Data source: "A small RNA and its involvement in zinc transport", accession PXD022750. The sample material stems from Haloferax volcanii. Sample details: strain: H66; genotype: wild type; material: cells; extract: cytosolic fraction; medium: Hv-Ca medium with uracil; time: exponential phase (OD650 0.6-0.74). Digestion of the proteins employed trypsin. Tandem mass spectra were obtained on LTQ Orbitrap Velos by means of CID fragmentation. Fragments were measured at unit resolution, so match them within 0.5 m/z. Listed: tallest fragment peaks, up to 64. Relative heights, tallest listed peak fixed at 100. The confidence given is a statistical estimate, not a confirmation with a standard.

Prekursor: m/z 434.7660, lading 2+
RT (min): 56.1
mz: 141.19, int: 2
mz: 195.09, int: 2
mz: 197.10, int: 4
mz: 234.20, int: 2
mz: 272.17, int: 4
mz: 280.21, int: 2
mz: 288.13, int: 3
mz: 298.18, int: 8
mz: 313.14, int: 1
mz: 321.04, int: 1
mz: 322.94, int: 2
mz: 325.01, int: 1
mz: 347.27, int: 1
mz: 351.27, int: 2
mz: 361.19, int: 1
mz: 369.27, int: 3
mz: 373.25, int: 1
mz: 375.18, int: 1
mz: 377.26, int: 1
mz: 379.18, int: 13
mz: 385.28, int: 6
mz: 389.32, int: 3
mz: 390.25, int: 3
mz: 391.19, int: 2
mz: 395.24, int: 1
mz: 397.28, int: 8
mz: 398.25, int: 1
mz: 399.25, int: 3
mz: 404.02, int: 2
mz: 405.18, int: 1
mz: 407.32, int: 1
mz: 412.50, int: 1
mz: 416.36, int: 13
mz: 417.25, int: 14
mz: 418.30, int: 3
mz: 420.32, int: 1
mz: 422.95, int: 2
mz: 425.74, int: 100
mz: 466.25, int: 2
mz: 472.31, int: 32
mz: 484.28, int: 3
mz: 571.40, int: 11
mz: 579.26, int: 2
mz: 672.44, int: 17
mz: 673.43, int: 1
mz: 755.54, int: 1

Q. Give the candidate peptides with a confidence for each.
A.
1) IGDVVLPR | 0.95

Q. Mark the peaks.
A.
272.17,y_2
369.27,y_7-18(2+)
579.26,b_6-18
425.74,parent-18(2+)

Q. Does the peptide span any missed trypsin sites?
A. None present.

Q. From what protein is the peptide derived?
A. Serpin family protein (FQA18_11165, A0A558G9Y5), residues 334 to 341; it is shared, with other genes numbering 2.

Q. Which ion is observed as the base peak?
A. m/z 425.74 is parent-18(2+): the whole peptide after loss of water.